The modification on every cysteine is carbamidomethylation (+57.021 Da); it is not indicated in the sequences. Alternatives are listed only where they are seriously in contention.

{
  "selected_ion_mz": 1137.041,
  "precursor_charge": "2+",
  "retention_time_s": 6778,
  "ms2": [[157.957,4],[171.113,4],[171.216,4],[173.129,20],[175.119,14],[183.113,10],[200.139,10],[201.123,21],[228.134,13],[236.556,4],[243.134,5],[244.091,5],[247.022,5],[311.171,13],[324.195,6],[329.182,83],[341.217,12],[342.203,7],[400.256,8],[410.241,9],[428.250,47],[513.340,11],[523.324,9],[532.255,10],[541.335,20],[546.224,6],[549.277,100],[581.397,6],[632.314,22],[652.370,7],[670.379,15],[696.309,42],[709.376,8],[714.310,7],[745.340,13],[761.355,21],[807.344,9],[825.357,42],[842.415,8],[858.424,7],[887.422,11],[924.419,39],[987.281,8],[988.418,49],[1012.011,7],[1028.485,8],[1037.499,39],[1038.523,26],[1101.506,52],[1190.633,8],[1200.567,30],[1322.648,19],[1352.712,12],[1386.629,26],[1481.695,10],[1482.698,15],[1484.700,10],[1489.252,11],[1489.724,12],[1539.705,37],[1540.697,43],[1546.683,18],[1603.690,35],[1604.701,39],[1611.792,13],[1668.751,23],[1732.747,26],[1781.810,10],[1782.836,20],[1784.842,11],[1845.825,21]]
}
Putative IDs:
1) SLQVLEGCWVLYEM[Oxidation]PNYR 0.99
Formula: C102H153N25O30S2 | Calculated monoisotopic mass: 2272.0657 Da | Explained intensity: 79% | Cleavages seen: 14 of 17 | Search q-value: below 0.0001 | Protein's organism: Mus musculus
Labelled peaks:
a2 173.129
y1 175.119
b2-18 183.113
internal QV-28 200.139
b2 201.123
internal QV 228.134
internal LE 243.134
b3-18 311.171
b3 329.182
internal LQV 341.217
internal VLE 342.203
a4 400.256
b4-18 410.241
b4 428.250
a5 513.340
b5-18 523.324
y4-17 532.255
b5 541.335
y4 549.277
y5-64 632.314
b6-18 652.370
b6 670.379
y5 696.309
b7-18 709.376
y6-64 761.355
y6-18 807.344
y6 825.357
b8 887.422
y7-64 924.419
y7 988.418
y8-64 1037.499
y8 1101.506
y9 1200.567
y10-64 1322.648
y12-64 1539.705
y12-64 13C 1540.697
y11 1546.683
y12 1603.690
y12 13C 1604.701
y13-64 1668.751
y13 1732.747
y14 1845.825

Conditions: In terms of species, the sample is from Mus musculus. Conditions of this sample: material: retina; genotype: Pde6b rd10 homozygous; health: retinitis pigmentosa model; time: postnatal day 38; setting: dark rearing to postnatal day 28, then cyclic light rearing for 9 days; sex: female. Enzymatic digestion was performed using trypsin. MS/MS on Q Exactive, fragmentation by HCD.